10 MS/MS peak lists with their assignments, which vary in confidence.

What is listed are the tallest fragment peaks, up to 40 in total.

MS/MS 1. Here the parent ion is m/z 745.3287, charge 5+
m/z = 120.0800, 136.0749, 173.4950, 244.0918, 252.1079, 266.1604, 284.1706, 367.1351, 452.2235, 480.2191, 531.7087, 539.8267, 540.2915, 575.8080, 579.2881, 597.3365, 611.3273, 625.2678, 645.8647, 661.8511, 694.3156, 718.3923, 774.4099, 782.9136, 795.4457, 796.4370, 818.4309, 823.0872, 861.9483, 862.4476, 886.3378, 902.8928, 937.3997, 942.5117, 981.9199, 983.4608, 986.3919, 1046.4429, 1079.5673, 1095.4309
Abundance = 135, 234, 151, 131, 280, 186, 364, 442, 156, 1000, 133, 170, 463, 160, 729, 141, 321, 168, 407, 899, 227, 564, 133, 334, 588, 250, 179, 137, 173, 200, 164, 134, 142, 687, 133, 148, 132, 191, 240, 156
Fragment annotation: none
Candidates, best first: not identified

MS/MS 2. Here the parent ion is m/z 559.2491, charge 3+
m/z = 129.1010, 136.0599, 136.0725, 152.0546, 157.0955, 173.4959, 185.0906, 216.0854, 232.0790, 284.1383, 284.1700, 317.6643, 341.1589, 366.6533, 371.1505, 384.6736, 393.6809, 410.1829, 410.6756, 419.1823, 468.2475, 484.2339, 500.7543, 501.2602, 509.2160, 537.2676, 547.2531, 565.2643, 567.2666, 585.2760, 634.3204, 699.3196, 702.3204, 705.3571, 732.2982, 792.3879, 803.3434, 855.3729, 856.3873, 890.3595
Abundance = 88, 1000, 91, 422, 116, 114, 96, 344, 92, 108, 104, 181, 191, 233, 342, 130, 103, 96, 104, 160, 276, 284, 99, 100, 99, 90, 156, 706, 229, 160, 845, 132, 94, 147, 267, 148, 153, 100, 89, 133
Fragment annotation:
284.17 → y2
468.25 → y4
732.30 → y6
366.65 → y6++
803.34 → y7
890.36 → y8
185.09 → b2
371.15 → b4
484.23 → b5
585.28 → b6
699.32 → b7
129.10 → y1-H2O
537.27 → y5-H3PO4
634.32 → y6-H3PO4
317.66 → y6-H3PO4++
705.36 → y7-H3PO4
792.39 → y8-H3PO4
567.27 → b6-H2O
855.37 → b9-H2O
157.10 → a2
856.39 → b9-H2O isotope
Candidates, best first:
* PSADLTNSSAPS(+79.97)PSHK, 0.95
Elemental formula: C66H107N20O29P
Protein match: Serine/threonine-protein kinase MARK2 (MARK2, Q7KZI7)
Position in protein: 379-394
Taxon: Homo sapiens
Order not shown by the fragments: P1-S2, A3-D4, P11-S12, P13-S14, H15-K16

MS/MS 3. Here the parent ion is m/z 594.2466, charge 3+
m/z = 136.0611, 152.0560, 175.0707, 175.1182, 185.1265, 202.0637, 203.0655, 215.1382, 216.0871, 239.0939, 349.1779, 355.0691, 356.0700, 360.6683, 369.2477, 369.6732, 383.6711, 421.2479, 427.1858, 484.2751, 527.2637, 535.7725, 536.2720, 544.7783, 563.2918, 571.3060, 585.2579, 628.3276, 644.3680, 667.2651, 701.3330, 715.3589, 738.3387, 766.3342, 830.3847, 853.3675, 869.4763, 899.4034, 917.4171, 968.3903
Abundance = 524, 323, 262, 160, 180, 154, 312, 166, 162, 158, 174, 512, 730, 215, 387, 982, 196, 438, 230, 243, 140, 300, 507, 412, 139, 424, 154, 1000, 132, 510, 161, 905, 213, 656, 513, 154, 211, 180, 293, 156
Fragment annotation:
185.13 → y1
369.25 → y3
484.28 → y4
571.31 → y5
628.33 → y6
715.36 → y7
830.38 → y8
917.42 → y9
203.07 → b2
349.18 → y7-H2O++
899.40 → y9-H2O
667.27 → b7-H3PO4
766.33 → b8-H3PO4
383.67 → b8-H3PO4++
853.37 → b9-H3PO4
427.19 → b9-H3PO4++
968.39 → b10-H3PO4
175.07 → a2
Candidates, best first:
* DSGR(+10.01)GDS(+79.97)VSDSGSDALR(+10.01), 0.80
* DS(+79.97)GR(+10.01)GDSVSDSGSDALR(+10.01), 0.20
Protein match: Programmed cell death protein 4 (PDCD4, Q53EL6)
Position in protein: 70-86
Taxon: Homo sapiens

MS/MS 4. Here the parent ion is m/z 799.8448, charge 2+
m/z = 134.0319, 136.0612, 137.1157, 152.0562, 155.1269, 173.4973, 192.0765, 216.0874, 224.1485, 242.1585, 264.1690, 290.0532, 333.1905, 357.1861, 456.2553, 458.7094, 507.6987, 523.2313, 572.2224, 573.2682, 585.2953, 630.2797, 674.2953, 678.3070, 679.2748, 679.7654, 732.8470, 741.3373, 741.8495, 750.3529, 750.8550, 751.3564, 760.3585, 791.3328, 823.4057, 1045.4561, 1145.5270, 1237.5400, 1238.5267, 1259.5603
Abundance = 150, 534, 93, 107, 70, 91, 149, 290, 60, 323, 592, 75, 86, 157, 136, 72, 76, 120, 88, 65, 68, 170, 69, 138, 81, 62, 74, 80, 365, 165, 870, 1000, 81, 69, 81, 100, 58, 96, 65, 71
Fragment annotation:
155.13 → y1
242.16 → y2
357.19 → y3
456.26 → y4
585.30 → y5
823.41 → y7
264.17 → b2
507.70 → b8++
572.22 → b9++
679.27 → b11++
137.12 → y1-H2O
224.15 → y2-H2O
1237.54 → y11-H3PO4
333.19 → b3-H3PO4
678.31 → b6-H3PO4
458.71 → b8-H3PO4++
1045.46 → b9-H3PO4
523.23 → b9-H3PO4++
1259.56 → b11-H3PO4
630.28 → b11-H3PO4++
750.86 → parent-H3PO4++
791.33 → parent-NH3++
679.77 → b11++ isotope
751.36 → parent-H3PO4++ isotope
1238.53 → y11-H3PO4 isotope
Candidates, best first:
* R(+10.01)PS(+79.97)TEDTHEVDSK(+8.01), 0.85
* R(+10.01)PST(+79.97)EDTHEVDSK(+8.01), 0.10
Elemental formula: C48[13C]12H98N13[15N]6O29P
Protein match: Transient receptor potential cation channel subfamily M member 7 (TRPM7, Q96QT4)
Position in protein: 1502-1514
Taxon: Homo sapiens
Order not shown by the fragments: R1-P2, S3-D6, T7-H8

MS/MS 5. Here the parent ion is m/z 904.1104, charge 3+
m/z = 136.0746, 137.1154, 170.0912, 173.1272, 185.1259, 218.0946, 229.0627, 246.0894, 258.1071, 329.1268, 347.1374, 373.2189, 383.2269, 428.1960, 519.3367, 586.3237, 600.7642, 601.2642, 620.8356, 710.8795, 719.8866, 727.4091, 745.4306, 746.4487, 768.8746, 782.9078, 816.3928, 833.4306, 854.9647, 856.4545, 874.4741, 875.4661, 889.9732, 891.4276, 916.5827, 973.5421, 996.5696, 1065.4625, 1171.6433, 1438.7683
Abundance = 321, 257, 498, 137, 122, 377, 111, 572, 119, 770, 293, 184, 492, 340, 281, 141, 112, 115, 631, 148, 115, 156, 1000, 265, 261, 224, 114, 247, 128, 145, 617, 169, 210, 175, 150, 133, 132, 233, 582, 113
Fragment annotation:
185.13 → y1
383.23 → y3
519.34 → y4
745.43 → y6
373.22 → y6++
874.47 → y7
973.54 → y8
1171.64 → y10
586.32 → y10++
768.87 → y13++
891.43 → y16++
246.09 → b2
347.14 → b3
816.39 → b7
620.84 → y11-H3PO4++
1438.77 → y13-H3PO4
719.89 → y13-H3PO4++
229.06 → b2-NH3
329.13 → b3-H2O
428.20 → b4-H2O
218.09 → a2
258.11 → internal EQ
875.47 → y7 isotope
Candidates, best first:
* NMTVEQLLTGSPTS(+79.97)PTVEPEK(+8.01)PTR(+10.01), 0.95
Elemental formula: C99[13C]12H187N24[15N]6O43PS
Protein match: (E3-independent) E2 ubiquitin-conjugating enzyme (UBE2O, Q9C0C9)
Position in protein: 826-849
Taxon: Homo sapiens
Order not shown by the fragments: N1-M2, V4-L7, T9-S11, P12-S14, P15-T16, P19-E20, P22-T23

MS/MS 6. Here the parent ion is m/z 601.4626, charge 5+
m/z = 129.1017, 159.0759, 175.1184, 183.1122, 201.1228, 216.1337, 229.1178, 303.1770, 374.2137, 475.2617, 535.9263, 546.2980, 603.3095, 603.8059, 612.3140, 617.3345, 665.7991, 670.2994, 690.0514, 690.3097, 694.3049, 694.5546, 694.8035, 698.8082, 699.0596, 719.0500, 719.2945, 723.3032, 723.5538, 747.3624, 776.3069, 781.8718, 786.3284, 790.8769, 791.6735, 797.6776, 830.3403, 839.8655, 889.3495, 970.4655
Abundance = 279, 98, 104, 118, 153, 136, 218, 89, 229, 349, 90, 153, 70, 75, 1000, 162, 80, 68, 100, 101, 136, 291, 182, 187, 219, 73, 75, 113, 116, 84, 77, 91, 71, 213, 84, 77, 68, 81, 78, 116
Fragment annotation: none
Candidates, best first: unidentified

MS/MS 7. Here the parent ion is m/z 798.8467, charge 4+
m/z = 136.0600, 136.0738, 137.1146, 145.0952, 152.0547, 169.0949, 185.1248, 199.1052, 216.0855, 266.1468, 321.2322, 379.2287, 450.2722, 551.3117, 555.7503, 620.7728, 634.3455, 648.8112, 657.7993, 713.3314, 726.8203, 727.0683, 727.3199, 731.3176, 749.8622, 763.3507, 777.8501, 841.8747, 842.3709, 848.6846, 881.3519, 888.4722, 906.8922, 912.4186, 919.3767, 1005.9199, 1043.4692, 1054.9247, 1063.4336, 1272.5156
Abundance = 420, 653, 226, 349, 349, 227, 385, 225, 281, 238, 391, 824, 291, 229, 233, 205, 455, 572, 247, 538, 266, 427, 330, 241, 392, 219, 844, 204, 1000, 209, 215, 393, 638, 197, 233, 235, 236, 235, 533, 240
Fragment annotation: none
Candidates, best first: unassigned

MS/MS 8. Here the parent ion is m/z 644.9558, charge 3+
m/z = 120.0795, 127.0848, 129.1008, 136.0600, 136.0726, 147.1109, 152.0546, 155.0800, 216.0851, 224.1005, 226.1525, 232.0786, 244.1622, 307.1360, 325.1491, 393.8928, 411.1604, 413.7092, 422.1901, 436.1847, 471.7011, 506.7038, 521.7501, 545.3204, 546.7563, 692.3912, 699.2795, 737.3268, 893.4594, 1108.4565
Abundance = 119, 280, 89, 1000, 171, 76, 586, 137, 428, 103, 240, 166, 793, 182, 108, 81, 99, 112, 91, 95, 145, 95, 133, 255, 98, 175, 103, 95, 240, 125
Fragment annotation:
147.11 → y1
244.16 → y2
545.32 → y5
692.39 → y6
893.46 → y8
155.08 → b2
129.10 → y1-H2O
226.15 → y2-H2O
224.10 → b3-H3PO4
325.15 → b4-H3PO4
436.18 → b9-H3PO4++
471.70 → b10-H3PO4++
127.08 → a2
120.08 → imm. F
Candidates, best first:
* GPS(+79.97)TPKS(+79.97)PGASNFSTLPK, 0.45
* GPST(+79.97)PKS(+79.97)PGASNFSTLPK, 0.45
Protein match: Ubiquitin carboxyl-terminal hydrolase 15 (USP15, Q9Y4E8)
Position in protein: 223-240
Taxon: Homo sapiens

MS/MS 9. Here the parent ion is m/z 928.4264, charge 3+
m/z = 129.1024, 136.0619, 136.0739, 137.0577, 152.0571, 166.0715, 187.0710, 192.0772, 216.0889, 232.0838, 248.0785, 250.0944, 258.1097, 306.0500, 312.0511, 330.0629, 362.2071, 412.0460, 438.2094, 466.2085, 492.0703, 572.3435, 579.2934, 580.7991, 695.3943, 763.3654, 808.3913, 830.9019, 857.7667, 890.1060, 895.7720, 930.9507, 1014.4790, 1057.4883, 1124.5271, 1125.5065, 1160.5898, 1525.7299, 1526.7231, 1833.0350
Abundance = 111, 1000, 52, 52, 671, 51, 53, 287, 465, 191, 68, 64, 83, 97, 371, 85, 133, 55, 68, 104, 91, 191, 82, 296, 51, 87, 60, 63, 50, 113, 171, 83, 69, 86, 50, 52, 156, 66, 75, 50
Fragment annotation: none
Candidates, best first: none found

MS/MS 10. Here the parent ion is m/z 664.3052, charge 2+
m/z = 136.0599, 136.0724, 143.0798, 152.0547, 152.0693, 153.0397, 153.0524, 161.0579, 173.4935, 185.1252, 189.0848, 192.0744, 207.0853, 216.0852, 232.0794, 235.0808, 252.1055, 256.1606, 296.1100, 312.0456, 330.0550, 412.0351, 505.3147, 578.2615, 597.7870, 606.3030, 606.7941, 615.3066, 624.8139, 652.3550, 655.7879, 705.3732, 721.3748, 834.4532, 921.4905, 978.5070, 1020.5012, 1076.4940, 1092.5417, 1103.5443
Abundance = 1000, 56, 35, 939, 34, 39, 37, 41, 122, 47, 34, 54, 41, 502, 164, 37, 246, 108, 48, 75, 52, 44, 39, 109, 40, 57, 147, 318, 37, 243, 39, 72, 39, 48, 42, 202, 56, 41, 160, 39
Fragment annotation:
185.13 → y1
256.16 → y2
652.36 → y6
1076.49 → y10
252.11 → b2
721.37 → y7-H3PO4
834.45 → y8-H3PO4
921.49 → y9-H3PO4
978.51 → y10-H3PO4
1092.54 → y11-H3PO4
235.08 → b2-NH3
578.26 → b6-H3PO4
615.31 → parent-H3PO4++
655.79 → parent-NH3++
Candidates, best first:
* HNGSLS(+79.97)PGLEAR(+10.01), 0.95
Elemental formula: C45[13C]6H85N14[15N]4O21P
Protein match: 182 kDa tankyrase-1-binding protein (TNKS1BP1, Q9C0C2)
Position in protein: 1380-1391
Taxon: Homo sapiens
Order not shown by the fragments: H1-N2, G3-S6, P7-E10

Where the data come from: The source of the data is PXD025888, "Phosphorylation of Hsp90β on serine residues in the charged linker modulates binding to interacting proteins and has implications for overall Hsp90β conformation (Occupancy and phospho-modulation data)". In terms of species, the sample is from Homo sapiens. Instrument = Orbitrap Fusion.